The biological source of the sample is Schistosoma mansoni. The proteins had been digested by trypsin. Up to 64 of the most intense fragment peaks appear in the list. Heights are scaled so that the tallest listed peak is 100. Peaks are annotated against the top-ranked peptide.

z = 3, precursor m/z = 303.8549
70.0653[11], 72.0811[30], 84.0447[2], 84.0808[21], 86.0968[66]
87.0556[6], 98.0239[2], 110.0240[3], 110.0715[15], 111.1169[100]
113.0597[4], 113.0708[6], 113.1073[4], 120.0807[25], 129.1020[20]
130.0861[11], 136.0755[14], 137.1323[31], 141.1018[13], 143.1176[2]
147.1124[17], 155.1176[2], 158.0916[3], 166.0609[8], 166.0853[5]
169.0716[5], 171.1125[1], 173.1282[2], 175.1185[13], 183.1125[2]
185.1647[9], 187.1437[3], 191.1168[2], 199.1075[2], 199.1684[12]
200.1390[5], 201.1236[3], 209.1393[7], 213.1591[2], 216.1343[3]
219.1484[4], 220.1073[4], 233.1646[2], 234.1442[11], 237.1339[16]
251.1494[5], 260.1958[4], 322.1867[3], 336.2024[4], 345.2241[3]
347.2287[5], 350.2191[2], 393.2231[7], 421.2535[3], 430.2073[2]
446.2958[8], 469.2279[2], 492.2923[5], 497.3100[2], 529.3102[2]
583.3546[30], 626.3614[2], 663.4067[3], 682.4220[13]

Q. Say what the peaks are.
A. 147.1124 [y(1) +K], 234.1442 [y(2) +S], 347.2287 [y(3) +L], 446.2958 [y(4) +V], 583.3546 [y(5) +H], 682.4220 [y(6) +V], 129.1020 [y(1)-H2O], 130.0861 [y(1)-NH3], 216.1343 [y(2)-H2O], 87.0556 [a(1)], 200.1390 [a(2)], 336.2024 [internal-VHV], 350.2191 [internal-IVH], 72.0811 [imm. V], 84.0808 [imm. K-NH3], 86.0968 [imm. L/I], 110.0715 [imm. H]

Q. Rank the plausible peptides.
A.
1. NIVHVLSK (firm, 99%)

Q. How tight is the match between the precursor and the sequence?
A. Calculated m/z: 303.8554; error: -1.6 ppm.